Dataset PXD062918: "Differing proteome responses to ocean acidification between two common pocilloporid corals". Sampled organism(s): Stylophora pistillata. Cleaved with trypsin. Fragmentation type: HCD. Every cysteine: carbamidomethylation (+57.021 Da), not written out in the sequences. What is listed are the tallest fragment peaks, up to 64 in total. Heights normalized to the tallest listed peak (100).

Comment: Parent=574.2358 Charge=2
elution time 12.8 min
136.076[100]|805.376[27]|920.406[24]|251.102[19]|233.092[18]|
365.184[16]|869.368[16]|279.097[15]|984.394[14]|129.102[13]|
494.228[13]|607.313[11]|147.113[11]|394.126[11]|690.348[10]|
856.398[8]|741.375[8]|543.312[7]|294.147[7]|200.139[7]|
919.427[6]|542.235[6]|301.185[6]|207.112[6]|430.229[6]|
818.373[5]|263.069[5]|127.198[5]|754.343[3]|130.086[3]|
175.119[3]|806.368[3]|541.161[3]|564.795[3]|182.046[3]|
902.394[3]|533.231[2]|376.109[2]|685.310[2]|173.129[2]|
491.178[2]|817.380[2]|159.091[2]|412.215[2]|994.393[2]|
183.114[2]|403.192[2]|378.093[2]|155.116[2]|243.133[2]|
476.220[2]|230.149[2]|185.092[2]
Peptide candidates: {"YDDM[+15.9949]LEAM[+15.9949]K": 0.99}
Modified residues: oxidation on M4 and oxidation on M8 | Formula: C47H74N10O19S2 | Precursor error: -0.2 ppm | Intensity explained: 78% | Bond coverage: 8 of 8 | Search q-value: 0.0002 | From protein: 14-3-3 protein beta/alpha (YWHAB, A0A2B4S5S0) | Protein's organism: Stylophora pistillata | Observed mass: 1146.457 Da | Order not fixed by the main ion series: none
Peak assignments: y1 = 147.113, y2 = 294.147, y3 = 365.184, y4 = 494.228, y5 = 607.313, y6 = 754.343, y7 = 869.368, y8 = 984.394, b2 = 279.097, b3 = 394.126, b4 = 541.161, y1-H2O = 129.102, y1-NH3 = 130.086, y2-CH4SO = 230.149, y3-CH4SO = 301.185, y4-CH4SO = 430.229, y4-H2O = 476.220, y5-CH4SO = 543.312, y6-CH4SO = 690.348, y7-CH4SO = 805.376, y8-CH4SO = 920.406, b3-H2O = 376.109, a2 = 251.102, p-CH4SO(2+) = 542.235, int(LE) = 243.133, int(DM[+15.9949]) = 263.069, int(DDM[+15.9949]) = 378.093, int(DDM[+15.9949]L) = 491.178, imm(Y) = 136.076